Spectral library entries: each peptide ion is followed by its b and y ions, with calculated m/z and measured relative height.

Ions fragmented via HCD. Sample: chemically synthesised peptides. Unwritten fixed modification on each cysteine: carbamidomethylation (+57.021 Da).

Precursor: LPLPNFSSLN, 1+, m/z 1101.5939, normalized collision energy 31
211.144/18.0 b2, 324.228/8.0 b3, 420.209/5.0 y4
421.281/7.0 b4, 535.324/10.0 b5, 567.277/9.0 y5
682.392/18.0 b6, 778.373/100.0 y7, 856.456/16.0 b8
891.457/11.0 y8, 969.540/12.0 b9, 988.510/22.0 y9

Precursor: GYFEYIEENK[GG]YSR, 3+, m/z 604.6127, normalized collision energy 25
175.119/4.0 y1, 221.092/34.0 b2, 262.151/15.0 y2
334.180/3.0 y4^2, 368.160/12.0 b3, 391.201/5.0 y5^2
425.214/23.0 y3, 455.723/3.0 y6^2, 497.203/5.0 b4
520.244/15.0 y7^2, 576.786/33.0 y8^2, 658.318/73.0 y9^2
660.266/5.0 b5, 667.352/8.0 y4, 722.839/43.0 y10^2
773.350/2.0 b6, 781.395/21.0 y5, 796.373/100.0 y11^2
910.438/27.0 y6, 1039.480/55.0 y7, 1152.564/18.0 y8
1315.628/10.0 y9

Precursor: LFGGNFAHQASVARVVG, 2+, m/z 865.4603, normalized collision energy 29
261.160/12.5 b2, 501.314/37.5 y5, 512.288/12.5 y10^2
687.415/37.5 y7, 706.873/25.0 y14^2, 728.876/50.0 b14^2
735.384/100.0 y15^2, 758.452/75.0 y8, 778.410/25.0 b15^2
808.918/62.5 y16^2, 827.944/62.5 b16^2, 844.410/37.5 b8
886.510/87.5 y9, 972.469/37.5 b9, 1023.569/75.0 y10
1094.607/62.5 y11, 1229.606/12.5 b12, 1469.761/37.5 y15

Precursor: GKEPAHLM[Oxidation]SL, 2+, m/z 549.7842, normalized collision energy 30
110.071/8.0 Imm-H, 132.102/45.0 y1, 186.124/90.0 b2
219.134/22.0 y2, 315.166/62.0 b3, 366.169/10.0 y3
440.721/28.0 b8^2, 457.226/8.0 y8^2, 483.256/7.0 b5
484.237/25.0 b9^2, 521.273/12.0 y9^2, 616.312/23.0 y5
620.315/21.0 b6, 687.349/17.0 y6, 784.402/100.0 y7
880.435/14.0 b8, 913.445/46.0 y8

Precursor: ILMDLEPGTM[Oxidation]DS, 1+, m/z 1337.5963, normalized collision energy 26
473.243/2.0 b4, 623.234/100.0 y6, 715.370/3.0 b6
752.277/4.0 y7, 970.491/1.0 b9

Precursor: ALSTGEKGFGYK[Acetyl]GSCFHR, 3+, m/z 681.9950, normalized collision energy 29
175.119/7.0 y1, 185.128/18.0 b2, 272.160/2.0 b3
310.142/1.0 y4^2, 312.178/2.0 y2, 353.658/1.0 y5^2
382.169/2.0 y6^2, 459.246/4.0 y3, 467.222/9.0 y7^2
548.753/2.0 y8^2, 577.264/2.0 y9^2, 619.277/5.0 y4
679.309/5.0 y11^2, 706.309/7.0 y5, 743.356/13.0 y12^2
744.389/1.0 b8, 763.330/39.0 y6, 807.878/2.0 y13^2
836.388/22.0 y14^2, 886.912/25.0 y15^2, 930.428/100.0 y16^2
933.436/13.0 y7, 948.479/2.0 b10, 1096.499/2.0 y8
1111.542/2.0 b11, 1153.521/7.0 y9, 1300.589/2.0 y10
1357.611/8.0 y11

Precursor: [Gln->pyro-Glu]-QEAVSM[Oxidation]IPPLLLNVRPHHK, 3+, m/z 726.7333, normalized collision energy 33
147.113/6.0 y1, 241.082/3.0 b2, 284.172/8.0 y2
312.119/19.0 b3, 411.187/23.0 b4, 421.231/1.0 y3
498.219/8.0 b5, 518.283/5.0 y4, 557.336/4.0 y9^2
613.878/2.0 y10^2, 645.255/1.0 b6, 662.404/17.0 y11^2
674.385/4.0 y5, 710.930/100.0 y12^2, 767.472/6.0 y13^2
773.453/3.0 y6, 884.506/3.0 y15^2, 887.496/7.0 y7
1000.580/8.0 y8, 1113.664/12.0 y9, 1226.748/3.0 y10
1323.801/8.0 y11, 1420.854/6.0 y12

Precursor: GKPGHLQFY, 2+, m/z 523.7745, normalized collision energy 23
182.081/10.0 y1, 186.124/51.0 b2, 329.150/22.0 y2
359.703/4.0 b7^2, 431.216/11.0 y7^2, 433.238/27.0 b8^2
457.208/3.0 y3, 477.257/4.0 b5, 570.292/2.0 y4
590.341/5.0 b6, 707.351/2.0 y5, 718.399/23.0 b7
764.373/2.0 y6, 861.425/100.0 y7, 865.468/8.0 b8

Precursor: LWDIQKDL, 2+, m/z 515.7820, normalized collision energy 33
132.102/12.0 y1, 247.129/6.0 y2, 300.171/52.0 b2
375.224/75.0 y3, 415.198/44.0 b3, 450.235/5.0 b7^2
503.282/25.0 y4, 616.366/21.0 y5, 731.393/100.0 y6
917.473/39.0 y7